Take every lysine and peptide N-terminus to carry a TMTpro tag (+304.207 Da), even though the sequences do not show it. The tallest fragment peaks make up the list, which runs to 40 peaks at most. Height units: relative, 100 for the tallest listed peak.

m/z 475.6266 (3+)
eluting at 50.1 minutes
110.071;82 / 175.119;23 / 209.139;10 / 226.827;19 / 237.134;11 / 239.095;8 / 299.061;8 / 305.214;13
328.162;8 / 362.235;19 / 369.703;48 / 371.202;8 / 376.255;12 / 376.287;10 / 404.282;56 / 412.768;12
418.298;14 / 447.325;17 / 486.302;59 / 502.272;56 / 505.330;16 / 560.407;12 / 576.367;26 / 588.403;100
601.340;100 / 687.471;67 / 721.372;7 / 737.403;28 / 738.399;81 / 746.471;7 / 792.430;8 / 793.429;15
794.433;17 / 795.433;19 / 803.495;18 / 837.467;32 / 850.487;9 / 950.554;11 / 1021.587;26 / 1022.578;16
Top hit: VAIVHVNNVR (99%)
PTMs: only the fixed ones
Molecular formula: C57[13C]7H110N18[15N]2O16
Theoretical neutral mass: 1423.8584 Da
Matched intensity: 71%
Source protein: CheW2 protein (cheW2, Q6MJF0)
Residues: 80-89
Organism: Bdellovibrio bacteriovorus
Order not shown by the fragments: N7-V9
Labelled peaks: 588.403: b3 | 601.340: y5 | 110.071: imm(H) | 738.399: y6 | 687.471: b4 | 404.282: b1 | 502.272: y4 | 369.703: y6²⁺ | 837.467: y7 | 1021.587: y9 | 175.119: y1 | 447.325: a2 | 305.214: intact tag | 560.407: a3 | 412.768: b5²⁺ | 237.134: internal-VH | 950.554: y8 | 376.287: a1 | 209.139: internal-VH-CO | 328.162: internal-VNN | 371.202: y3-NH3 | 721.372: y6-NH3
Further peaks fit a co-eluting peptide: VTALGGHPTLR (3+), giving 486.302: y4 | 505.330: b2 | 576.367: b3 | 737.403: y7 | 746.471: b5 | 803.495: b6 | 850.487: y8 | 1022.578: y10

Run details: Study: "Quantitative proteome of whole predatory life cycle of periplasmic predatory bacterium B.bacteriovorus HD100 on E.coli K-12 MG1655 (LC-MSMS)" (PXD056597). The biological source of the sample is Bdellovibrio bacteriovorus HD100. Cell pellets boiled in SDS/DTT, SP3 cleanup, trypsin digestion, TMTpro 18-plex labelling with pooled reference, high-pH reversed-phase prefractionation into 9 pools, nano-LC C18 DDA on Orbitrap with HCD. Sample conditions: strain: HD100 and K-12 MG1655; material: cell pellet; genotype: wild type; medium: Ca/HEPES buffer. The digesting enzyme was trypsin. Measured on Orbitrap Fusion Lumos.